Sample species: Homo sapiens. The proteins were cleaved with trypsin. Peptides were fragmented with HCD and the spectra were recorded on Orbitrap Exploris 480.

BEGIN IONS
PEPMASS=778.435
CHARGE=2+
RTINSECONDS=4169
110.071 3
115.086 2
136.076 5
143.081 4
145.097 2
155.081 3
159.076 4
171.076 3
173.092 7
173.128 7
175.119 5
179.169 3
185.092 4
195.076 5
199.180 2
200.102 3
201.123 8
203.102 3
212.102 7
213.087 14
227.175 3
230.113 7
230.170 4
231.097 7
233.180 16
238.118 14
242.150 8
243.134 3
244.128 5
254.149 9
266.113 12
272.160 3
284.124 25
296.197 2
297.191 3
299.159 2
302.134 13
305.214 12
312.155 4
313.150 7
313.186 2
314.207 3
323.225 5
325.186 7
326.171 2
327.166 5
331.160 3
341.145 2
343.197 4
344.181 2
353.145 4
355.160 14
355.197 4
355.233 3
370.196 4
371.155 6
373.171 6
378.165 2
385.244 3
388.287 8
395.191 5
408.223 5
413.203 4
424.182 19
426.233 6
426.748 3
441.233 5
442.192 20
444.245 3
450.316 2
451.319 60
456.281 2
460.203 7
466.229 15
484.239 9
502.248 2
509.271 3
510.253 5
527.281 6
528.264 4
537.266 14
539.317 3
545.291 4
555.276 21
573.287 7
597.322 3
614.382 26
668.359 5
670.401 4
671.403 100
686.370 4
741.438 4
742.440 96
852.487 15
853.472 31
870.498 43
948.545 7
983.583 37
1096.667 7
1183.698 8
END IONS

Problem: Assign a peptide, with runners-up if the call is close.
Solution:
  ETAASLLQAGYK[TMTpro], 99%

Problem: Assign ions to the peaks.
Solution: internal-AA-CO 115.086 | immonium Y 136.076 | internal-AA 143.081 | internal-TA-CO 145.097 | internal-TA-H2O 155.081 | internal-AS 159.076 | internal-TA 173.092 | internal-SL-CO 173.128 | internal-LL-CO 199.180 | internal-QA 200.102 | internal-SL 201.123 | a2 203.102 | internal-AAS-H2O 212.102 | b2-H2O 213.087 | internal-LL 227.175 | internal-AAS 230.113 | b2 231.097 | internal-LQ 242.150 | internal-TAA 244.128 | internal-ASL-H2O 254.149 | internal-ASL 272.160 | b3-H2O 284.124 | internal-SLL-H2O 296.197 | b3 302.134 | intact tag 305.214 | internal-LQA 313.186 | internal-SLL 314.207 | internal-TAAS 331.160 | internal-AASL 343.197 | b4-H2O 355.160 | internal-LLQ 355.233 | b4 373.171 | internal-ASLL 385.244 | b5-H2O 442.192 | y1 451.319 | b5 460.203 | a6 545.291 | b6-H2O 555.276 | b6 573.287 | y2 614.382 | b7-H2O 668.359 | y3 671.403 | b7 686.370 | y4 742.440 | y5-NH3 853.472 | y5 870.498 | y6 983.583 | y7 1096.667 | y8 1183.698

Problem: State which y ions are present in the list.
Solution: y1, y2, y3, y4, y5, y6, y7 and y8.

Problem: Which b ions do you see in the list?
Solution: b2, b3, b4, b5, b6 and b7.

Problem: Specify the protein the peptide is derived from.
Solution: Prothrombin (F2, P00734), residues 487 to 498.